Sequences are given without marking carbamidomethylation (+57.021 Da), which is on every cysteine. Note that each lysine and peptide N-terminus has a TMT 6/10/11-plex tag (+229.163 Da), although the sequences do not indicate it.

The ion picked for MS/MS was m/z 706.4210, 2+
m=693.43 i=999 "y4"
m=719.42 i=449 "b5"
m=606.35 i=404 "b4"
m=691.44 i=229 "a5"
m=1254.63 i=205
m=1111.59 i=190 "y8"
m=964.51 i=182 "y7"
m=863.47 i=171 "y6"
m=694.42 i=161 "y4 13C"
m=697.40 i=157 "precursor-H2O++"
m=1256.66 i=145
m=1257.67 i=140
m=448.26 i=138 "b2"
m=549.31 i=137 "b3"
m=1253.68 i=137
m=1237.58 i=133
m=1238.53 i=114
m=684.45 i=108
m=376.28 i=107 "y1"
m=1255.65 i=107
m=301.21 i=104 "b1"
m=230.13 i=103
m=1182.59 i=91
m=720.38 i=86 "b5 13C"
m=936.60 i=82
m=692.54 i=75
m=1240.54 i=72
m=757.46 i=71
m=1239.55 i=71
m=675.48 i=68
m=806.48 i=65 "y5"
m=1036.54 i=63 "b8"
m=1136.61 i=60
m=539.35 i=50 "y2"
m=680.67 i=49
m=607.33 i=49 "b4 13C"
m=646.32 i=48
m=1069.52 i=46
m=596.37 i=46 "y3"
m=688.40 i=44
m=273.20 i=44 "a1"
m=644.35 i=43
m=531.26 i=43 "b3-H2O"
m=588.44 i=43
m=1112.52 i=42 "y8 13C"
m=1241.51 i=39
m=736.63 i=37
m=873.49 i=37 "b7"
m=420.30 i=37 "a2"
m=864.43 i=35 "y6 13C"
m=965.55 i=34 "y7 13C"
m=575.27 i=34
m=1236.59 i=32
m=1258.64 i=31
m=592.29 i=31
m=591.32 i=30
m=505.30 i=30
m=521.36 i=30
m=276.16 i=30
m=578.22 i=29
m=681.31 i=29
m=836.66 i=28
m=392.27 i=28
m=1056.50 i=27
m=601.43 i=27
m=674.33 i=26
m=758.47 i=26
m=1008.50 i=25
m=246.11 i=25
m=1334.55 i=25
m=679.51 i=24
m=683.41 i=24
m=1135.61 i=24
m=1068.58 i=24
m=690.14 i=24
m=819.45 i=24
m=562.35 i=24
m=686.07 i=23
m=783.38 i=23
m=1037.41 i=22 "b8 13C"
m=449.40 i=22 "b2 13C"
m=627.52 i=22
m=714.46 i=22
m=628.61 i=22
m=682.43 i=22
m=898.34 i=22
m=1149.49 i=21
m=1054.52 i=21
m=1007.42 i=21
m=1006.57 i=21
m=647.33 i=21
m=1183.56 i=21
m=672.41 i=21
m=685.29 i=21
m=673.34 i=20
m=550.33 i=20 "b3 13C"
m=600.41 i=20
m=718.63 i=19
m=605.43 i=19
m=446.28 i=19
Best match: AFTGLPGYK
Est. probability: 0.99
Modifications: only the fixed ones
Elemental formula: C62[13C]8H108N12[15N]2O16
Theoretical neutral mass: 1410.8277 Da
Error: -0.2 ppm
Bonds covered: 8 of 8
From protein: Interphotoreceptor matrix proteoglycan 2 (Impg2, Q80XH2)
Position in protein: 276-284
Measured neutral mass: 1410.827 Da
Order taken from the database: none

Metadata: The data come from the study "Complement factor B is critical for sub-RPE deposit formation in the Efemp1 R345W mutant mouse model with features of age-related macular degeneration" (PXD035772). The sample was taken from Mus musculus. Protease: trypsin. Fragment spectra were generated by CID and measured on Orbitrap Fusion Lumos. Fragment m/z values are accurate only to about 0.5.